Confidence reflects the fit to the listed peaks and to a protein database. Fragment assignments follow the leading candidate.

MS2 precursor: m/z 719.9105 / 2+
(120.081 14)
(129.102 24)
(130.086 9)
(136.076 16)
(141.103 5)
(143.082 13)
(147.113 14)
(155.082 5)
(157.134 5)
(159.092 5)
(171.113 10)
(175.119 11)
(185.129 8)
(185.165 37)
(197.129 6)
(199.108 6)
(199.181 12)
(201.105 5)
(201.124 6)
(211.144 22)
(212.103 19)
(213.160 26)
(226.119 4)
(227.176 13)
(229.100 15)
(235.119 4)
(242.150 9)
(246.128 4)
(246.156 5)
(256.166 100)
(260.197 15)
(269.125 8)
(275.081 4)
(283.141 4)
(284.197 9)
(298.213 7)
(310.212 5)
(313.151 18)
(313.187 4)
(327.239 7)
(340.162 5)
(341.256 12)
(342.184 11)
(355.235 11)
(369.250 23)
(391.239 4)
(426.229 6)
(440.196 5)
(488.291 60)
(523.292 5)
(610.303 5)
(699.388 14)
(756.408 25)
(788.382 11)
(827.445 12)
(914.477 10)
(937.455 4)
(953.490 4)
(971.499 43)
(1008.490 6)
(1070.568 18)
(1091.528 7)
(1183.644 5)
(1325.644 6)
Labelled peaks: y1 +K (147.113) | y2 +L (260.197) | y3 +M (391.239) | y4 +P (488.291) | y6 +PN (699.388) | y7 +G (756.408) | y8 +A (827.445) | y9 +S (914.477) | y10 +G (971.499) | y11 +V (1070.568) | y12 +L (1183.644) | b2 +AA (143.082) | b3 +I (256.166) | b4 +L (369.250) | y1-H2O (129.102) | y1-NH3 (130.086) | y10-H2O (953.490) | a4 (341.256) | GP internal (155.082) | AI-CO internal (157.134) | AI internal (185.129) | LV-CO internal (185.165) | IL-CO internal (199.181) | PM-CO internal (201.105) | PN internal (212.103) | LV internal (213.160) | AGP internal (226.119) | IL internal (227.176) | PM internal (229.100) | GPN internal (269.125) | AIL internal (298.213) | SAGP internal (313.151) | AGPN internal (340.162) | PML internal (342.184) | PNPM internal (440.196)
Match: AAILVGSAGPNPMLK (99%)
Formula: C64H111N17O18S
Error: +3.5 ppm
Protein's organism: Treponema denticola
Precursor neutral mass: 1437.806 Da
Order taken from the database: P10-N11

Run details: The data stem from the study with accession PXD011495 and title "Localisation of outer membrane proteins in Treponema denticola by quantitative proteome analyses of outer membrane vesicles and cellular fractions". Sample organism: Treponema denticola ATCC 35405. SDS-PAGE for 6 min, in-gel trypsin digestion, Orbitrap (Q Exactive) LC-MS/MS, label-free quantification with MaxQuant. Conditions of this sample: strain: ATCC 35405. Enzymatic digestion was performed using trypsin. The instrument was Q Exactive, and the fragmentation method was HCD.